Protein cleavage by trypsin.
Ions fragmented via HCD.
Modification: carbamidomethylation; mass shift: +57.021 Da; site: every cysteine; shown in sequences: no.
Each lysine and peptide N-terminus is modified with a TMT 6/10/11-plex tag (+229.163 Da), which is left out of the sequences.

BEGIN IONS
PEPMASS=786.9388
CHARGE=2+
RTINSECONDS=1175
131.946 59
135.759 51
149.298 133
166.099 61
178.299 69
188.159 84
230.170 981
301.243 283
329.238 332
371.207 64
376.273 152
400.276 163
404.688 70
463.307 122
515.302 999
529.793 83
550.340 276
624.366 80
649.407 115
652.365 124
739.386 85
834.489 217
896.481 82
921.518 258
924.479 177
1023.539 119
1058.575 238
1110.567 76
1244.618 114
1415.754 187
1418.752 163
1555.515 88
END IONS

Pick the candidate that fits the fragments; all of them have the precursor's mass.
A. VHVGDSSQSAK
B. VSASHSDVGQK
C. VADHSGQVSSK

Option C. Matched b and y ions by option: 2 for A, 2 for B and 16 for C.

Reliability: near certain
Matched peaks:
* 230.170 = tag ion
* 301.243 = a1+
* 329.238 = b1+
* 376.273 = y1+
* 400.276 = b2+
* 463.307 = y2+
* 515.302 = b3+
* 529.793 = y8++
* 550.340 = y3+
* 624.366 = a4+
* 649.407 = y4+
* 652.365 = b4+
* 739.386 = b5+
* 834.489 = y6+
* 896.481 = a7+
* 921.518 = y7+
* 924.479 = b7+
* 1023.539 = b8+
* 1058.575 = y8+
* 1110.567 = b9+